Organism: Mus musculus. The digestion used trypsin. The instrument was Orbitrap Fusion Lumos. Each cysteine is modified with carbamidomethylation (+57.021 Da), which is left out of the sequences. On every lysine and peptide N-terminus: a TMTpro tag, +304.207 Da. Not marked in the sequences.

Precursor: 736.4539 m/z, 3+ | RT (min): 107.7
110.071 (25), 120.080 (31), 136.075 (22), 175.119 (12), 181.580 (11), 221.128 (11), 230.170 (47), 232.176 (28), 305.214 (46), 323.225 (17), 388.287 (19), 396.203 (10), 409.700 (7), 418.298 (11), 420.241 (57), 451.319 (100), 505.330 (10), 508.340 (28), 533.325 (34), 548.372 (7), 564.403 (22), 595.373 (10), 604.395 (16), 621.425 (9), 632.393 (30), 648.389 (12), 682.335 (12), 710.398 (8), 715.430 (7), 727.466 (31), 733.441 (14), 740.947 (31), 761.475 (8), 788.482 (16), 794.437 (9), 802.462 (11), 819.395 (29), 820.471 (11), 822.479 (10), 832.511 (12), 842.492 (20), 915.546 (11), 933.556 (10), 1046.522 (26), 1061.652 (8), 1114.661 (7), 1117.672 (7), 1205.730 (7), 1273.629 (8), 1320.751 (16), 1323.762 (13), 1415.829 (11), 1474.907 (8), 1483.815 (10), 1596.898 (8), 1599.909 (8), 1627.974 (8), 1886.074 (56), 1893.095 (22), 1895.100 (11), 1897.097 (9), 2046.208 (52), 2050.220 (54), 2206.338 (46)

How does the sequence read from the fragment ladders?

Given a precursor m/z of 736.4539 and a charge of 3+, the neutral mass equals 2206.340 Da.

Start at 19.018 (water plus a proton) and follow the y series from the C-terminus:
y1 451.319: +432.301 = K(+304.21)
y2 564.403: +113.084 = L/I
y3 727.466: +163.063 = Y
y4 842.492: +115.026 = D
y ion 1474.907: +632.415 = a gap, not read here
Step from the final y ion to the whole peptide (MH+): 732.44 = a gap, not read here

Starting from a proton (1.007), the b series reads from the N-terminus:
b1 420.241: +419.234 = D with the terminal +304.21
b2 533.325: +113.084 = L/I
b3 632.393: +99.068 = V
b4 733.441: +101.048 = T
b5 820.471: +87.030 = S
b6 933.556: +113.085 = L/I

From b 933.556, y 842.492 and the neutral mass: 432.31 = K(+304.21)

The matched peptide reads DLVTSLKDYIK and has a calculated mass of 2206.339 Da. The ladders do not distinguish L from I.

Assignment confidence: 0.99
What each peak is: 451.319 y1 | 420.241 b1 | 305.214 tag ion | 533.325 b2 | 727.466 y3 | 740.947 b8^2 | 632.393 b3 | 136.075 imm(Y) | 564.403 y2 | 842.492 y4 | 788.482 y8^2 | 604.395 a3 | 733.441 b4 | 820.471 b5 | 802.462 b5-H2O | 915.546 b6-H2O | 822.479 b9^2 | 505.330 a2 | 933.556 b6 | 1474.907 y7 | 715.430 b4-H2O